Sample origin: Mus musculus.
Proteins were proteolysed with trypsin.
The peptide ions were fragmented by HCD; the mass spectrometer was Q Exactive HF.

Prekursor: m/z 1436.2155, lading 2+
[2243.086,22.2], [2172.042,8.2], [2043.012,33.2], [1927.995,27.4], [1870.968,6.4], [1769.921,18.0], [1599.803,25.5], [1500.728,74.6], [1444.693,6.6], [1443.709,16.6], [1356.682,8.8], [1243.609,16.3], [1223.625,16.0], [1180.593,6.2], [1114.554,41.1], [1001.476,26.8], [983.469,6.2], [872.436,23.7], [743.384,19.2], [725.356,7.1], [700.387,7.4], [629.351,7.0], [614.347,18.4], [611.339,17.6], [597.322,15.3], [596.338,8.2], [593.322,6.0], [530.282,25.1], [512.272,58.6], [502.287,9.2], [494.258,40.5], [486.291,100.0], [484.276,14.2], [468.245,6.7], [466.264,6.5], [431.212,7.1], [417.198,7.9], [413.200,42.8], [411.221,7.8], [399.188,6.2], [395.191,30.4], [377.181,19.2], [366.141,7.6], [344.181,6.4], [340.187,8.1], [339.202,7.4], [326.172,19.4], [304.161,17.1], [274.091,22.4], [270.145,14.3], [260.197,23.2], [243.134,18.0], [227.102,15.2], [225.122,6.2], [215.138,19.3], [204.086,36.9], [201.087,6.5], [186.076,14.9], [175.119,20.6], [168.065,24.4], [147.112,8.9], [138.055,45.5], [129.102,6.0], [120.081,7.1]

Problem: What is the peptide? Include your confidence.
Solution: ELTSVVAEN[Deamidated]GTGLVGSLELEEEQPELK (confidence 0.99)

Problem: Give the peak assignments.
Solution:
  129.102 y1-H2O
  147.112 y1
  201.087 int(AE)
  215.138 a2
  225.122 b2-H2O
  227.102 int(PE)
  243.134 b2
  260.197 y2
  326.172 b3-H2O
  340.187 int(PEL)
  344.181 b3
  413.200 b4-H2O
  431.212 b4
  468.245 int(QPEL)
  486.291 y4
  502.287 a5
  512.272 b5-H2O
  530.282 b5
  596.338 y5-H2O
  597.322 y5-NH3
  611.339 b6-H2O
  614.347 y5
  629.351 b6
  700.387 b7
  743.384 y6
  872.436 y7
  983.469 b10-H2O
  1001.476 b10
  1114.554 y9
  1243.609 y10
  1356.682 y11
  1443.709 y12
  1500.728 y13
  1599.803 y14
  1769.921 y16
  1870.968 b19
  1927.995 y18
  2043.012 y19
  2172.042 y20
  2243.086 y21

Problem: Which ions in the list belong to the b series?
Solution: b2, b3, b4, b5, b6, b7, b10 and b19.

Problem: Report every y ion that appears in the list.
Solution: y1, y2, y4, y5, y6, y7, y9, y10, y11, y12, y13, y14, y16, y18, y19, y20 and y21.

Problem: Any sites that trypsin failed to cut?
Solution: The peptide contains none.